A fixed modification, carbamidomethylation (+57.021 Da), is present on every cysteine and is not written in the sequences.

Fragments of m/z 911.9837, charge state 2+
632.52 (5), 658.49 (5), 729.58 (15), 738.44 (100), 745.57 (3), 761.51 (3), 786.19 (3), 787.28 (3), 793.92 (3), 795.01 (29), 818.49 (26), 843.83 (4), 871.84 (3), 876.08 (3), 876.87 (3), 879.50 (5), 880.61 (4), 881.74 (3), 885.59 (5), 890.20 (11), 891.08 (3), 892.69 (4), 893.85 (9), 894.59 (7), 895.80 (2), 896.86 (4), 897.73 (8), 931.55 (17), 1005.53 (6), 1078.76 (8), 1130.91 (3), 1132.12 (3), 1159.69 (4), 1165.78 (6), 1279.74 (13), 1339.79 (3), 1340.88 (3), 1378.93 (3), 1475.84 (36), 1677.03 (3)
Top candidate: AYLPVNSFLGETVDGIK
Conf.: 99%
Mods: none
Elemental formula: C84H131N19O26
Calculated mass: 1821.9513 Da
Error: +0.9 ppm
Explained intensity: 75%
Bond coverage: 12 of 16
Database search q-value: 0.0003
Protein's organism: Bacillus subtilis
Neutral mass: 1821.953 Da
Stretches of unproven order: T12-I16
Labelled peaks: {"632.52": "y6", "658.49": "b6", "729.58": "y14-H2O²⁺", "738.44": "y14²⁺", "745.57": "b7", "761.51": "y7", "795.01": "y15²⁺", "818.49": "y8", "876.87": "y16²⁺", "892.69": "b8", "931.55": "y9", "1005.53": "b9", "1078.76": "y10", "1165.78": "y11", "1279.74": "y12", "1378.93": "y13", "1475.84": "y14", "1677.03": "b16"}

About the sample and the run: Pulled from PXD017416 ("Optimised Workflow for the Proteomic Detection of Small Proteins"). This sample is of Bacillus subtilis subsp. subtilis str. 168 origin. Conditions of this sample: strain: 168 trp+; material: cells; extract: Lys-C digest; method: LTQ Orbitrap Elite, CID. Fragmentation by CID. Fragment tolerance: 0.5 m/z.